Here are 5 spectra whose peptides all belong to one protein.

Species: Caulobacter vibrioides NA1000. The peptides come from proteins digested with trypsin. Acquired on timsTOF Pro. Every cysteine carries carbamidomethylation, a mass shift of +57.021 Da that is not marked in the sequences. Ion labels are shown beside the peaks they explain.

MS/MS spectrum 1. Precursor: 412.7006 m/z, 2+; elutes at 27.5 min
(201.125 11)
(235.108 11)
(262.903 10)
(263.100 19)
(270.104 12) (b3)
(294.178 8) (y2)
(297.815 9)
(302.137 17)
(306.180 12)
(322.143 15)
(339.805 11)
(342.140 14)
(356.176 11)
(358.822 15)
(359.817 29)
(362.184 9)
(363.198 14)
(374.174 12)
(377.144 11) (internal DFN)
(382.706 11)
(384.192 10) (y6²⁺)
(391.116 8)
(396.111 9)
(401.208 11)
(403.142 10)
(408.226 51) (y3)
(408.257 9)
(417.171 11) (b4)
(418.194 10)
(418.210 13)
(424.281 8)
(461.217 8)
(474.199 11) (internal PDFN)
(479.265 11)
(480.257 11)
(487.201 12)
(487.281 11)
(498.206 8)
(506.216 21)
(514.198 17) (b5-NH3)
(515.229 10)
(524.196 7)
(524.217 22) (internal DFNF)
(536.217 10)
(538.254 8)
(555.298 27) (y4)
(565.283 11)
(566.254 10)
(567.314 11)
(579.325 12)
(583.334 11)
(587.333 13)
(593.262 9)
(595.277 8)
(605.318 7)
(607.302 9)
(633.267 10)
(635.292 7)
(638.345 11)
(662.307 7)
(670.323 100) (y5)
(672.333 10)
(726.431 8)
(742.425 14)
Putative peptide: GPDFNFK (good, 95%)

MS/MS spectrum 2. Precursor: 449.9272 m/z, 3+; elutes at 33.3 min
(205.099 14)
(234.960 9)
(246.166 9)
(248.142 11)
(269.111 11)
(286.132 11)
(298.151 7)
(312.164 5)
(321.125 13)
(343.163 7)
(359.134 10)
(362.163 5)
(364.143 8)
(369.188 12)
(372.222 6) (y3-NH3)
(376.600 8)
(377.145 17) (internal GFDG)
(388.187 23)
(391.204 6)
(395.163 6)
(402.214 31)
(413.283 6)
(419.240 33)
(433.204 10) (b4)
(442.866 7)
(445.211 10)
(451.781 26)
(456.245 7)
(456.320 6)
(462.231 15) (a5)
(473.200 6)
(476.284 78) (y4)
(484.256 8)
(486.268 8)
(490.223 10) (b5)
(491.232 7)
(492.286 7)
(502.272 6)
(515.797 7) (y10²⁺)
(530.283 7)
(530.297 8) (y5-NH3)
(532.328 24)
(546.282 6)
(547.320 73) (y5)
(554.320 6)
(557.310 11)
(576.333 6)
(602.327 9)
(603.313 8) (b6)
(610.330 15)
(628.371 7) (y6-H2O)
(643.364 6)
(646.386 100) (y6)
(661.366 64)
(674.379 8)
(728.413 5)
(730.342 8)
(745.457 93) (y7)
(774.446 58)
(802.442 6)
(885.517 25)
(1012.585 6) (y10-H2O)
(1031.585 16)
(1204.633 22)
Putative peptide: IGFDGIVVASNKK (firm, 99%)

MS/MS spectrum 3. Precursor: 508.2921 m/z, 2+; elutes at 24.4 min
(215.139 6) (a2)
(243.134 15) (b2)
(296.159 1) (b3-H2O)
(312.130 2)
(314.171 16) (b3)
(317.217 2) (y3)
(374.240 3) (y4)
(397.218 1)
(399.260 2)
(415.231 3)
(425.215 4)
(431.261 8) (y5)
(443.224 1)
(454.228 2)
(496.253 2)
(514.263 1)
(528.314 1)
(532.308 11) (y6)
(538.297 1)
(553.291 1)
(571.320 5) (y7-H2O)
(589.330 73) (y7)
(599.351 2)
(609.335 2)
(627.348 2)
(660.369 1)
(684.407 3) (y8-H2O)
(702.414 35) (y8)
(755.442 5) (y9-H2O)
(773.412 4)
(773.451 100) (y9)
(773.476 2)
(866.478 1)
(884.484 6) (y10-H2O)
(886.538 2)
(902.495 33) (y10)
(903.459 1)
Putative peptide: IEALGTGGGIK (firm, 99%)

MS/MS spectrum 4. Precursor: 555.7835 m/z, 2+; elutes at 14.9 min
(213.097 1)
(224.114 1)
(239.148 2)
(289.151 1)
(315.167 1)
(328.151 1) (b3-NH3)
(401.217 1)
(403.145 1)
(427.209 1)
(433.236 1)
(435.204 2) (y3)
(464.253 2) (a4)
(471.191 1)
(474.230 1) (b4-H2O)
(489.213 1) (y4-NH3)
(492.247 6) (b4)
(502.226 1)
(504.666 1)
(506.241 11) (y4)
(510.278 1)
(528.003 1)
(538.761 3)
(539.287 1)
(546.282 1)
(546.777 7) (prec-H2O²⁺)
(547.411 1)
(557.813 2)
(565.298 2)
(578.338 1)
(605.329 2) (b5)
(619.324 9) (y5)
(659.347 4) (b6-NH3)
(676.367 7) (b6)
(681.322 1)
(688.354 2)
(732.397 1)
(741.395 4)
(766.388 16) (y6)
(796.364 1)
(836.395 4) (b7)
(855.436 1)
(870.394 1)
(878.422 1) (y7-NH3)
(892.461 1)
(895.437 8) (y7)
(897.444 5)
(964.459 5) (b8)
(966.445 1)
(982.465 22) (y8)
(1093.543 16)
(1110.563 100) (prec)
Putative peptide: KSEFLACQK (firm, 99%)

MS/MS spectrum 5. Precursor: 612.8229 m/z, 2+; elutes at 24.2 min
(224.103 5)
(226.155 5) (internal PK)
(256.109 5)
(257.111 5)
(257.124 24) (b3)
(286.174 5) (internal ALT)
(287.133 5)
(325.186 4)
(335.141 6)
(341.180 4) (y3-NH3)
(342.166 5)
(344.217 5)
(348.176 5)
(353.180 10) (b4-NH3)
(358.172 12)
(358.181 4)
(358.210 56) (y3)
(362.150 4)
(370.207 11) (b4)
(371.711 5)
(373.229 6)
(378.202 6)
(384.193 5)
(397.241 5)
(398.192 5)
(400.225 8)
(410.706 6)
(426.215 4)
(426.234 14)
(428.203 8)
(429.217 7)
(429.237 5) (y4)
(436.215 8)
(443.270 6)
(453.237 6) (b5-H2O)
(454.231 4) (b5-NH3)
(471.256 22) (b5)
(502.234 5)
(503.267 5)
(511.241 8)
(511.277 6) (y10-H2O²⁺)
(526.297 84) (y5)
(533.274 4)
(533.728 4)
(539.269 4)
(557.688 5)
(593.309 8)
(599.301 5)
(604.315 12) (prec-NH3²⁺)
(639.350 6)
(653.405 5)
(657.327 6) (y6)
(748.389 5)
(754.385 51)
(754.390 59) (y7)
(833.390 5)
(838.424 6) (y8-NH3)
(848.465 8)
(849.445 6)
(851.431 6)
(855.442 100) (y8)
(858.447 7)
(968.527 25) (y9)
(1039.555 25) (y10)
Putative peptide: ANALTPMPAPKN (firm, 99%)

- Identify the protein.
  Phosphate-binding protein (CCNA_01583, A0A0H3C9T4).

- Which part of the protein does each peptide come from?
  IEALGTGGGIK (57-67), KSEFLACQK (89-97), IGFDGIVVASNKK (108-120), GPDFNFK (121-127), ANALTPMPAPKN (335-346).

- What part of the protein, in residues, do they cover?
  Of 346 residues, they cover 52 (15%).